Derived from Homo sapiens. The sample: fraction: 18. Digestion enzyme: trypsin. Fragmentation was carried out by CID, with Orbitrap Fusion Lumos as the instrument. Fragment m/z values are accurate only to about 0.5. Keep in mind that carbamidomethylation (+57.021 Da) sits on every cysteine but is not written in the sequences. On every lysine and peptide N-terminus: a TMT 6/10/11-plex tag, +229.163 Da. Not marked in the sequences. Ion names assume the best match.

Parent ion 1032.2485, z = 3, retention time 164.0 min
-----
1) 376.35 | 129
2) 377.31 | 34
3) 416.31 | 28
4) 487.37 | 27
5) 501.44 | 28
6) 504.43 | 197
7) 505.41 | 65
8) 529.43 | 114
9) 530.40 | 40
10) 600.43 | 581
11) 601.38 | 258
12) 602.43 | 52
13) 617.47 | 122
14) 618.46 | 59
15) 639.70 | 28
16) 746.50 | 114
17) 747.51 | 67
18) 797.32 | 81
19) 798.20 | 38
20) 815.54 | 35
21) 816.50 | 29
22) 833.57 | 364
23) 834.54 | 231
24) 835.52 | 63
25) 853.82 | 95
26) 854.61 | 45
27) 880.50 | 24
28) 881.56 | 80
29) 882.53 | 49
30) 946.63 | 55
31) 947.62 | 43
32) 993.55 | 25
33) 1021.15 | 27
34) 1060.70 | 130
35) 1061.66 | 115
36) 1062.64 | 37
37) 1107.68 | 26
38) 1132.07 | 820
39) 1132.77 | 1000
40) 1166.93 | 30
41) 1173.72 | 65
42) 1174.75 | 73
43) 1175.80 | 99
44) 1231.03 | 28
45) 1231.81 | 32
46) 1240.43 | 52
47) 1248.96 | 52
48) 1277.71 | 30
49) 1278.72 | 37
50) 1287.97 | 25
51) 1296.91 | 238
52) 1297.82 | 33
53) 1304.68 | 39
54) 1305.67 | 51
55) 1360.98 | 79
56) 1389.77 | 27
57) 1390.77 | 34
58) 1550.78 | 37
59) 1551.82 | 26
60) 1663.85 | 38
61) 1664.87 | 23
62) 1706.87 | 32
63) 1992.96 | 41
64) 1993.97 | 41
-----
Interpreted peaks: [(376.35, "y1"), (504.43, "y2"), (617.47, "y3"), (746.50, "y4"), (833.57, "y5"), (946.63, "y6"), (1060.70, "y7"), (1173.72, "y8"), (1389.77, "y10"), (1107.68, "y18++"), (416.31, "b2"), (529.43, "b3"), (600.43, "b4"), (881.56, "b7"), (1277.71, "b11"), (797.32, "b14++"), (853.82, "b15++"), (1132.07, "b20++"), (487.37, "y2-NH3"), (815.54, "y5-H2O"), (501.44, "a3"), (377.31, "y1 isotope"), (505.41, "y2 isotope"), (530.40, "b3 isotope"), (601.38, "b4 isotope"), (618.46, "y3 isotope"), (747.51, "y4 isotope"), (834.54, "y5 isotope"), (882.53, "b7 isotope")]
Candidate peptides: {"EGLAPPSPSLVSDLLSELNISEIQK": 0.99}
Molecular formula: C132[13C]8H234N30[15N]2O45 | Calculated mass: 3093.7215 Da | Explained intensity: 60% | Bonds covered: 15 of 24 | Protein match: Protein bicaudal D homolog 2 (BICD2, Q8TD16) | Precursor neutral mass: 3093.724 Da